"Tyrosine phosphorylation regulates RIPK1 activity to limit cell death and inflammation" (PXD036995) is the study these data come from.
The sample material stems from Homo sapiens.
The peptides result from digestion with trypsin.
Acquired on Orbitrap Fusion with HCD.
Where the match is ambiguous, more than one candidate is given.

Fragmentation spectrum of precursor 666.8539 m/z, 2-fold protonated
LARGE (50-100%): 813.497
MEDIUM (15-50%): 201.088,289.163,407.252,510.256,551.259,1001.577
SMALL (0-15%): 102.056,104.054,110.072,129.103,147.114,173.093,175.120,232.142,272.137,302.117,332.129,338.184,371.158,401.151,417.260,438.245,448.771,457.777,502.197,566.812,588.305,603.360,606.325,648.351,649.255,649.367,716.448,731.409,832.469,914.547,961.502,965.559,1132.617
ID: AEMSTPLSVK[+57.0215]GR
Est. probability: 70%
Not ruled out: another sequence or form (confidence 30%)
Neutral mass: 1331.693 Da
Identified fragments:
175.120 y1
232.142 y2
417.260 y3
603.360 y5
716.448 y6
813.497 y7
407.252 y7^2
914.547 y8
457.777 y8^2
1001.577 y9
1132.617 y10
566.812 y10^2
201.088 b2
332.129 b3
448.771 y8-H2O^2
401.151 b4-H2O
502.197 b5-H2O
173.093 a2
102.056 E immonium
104.054 M immonium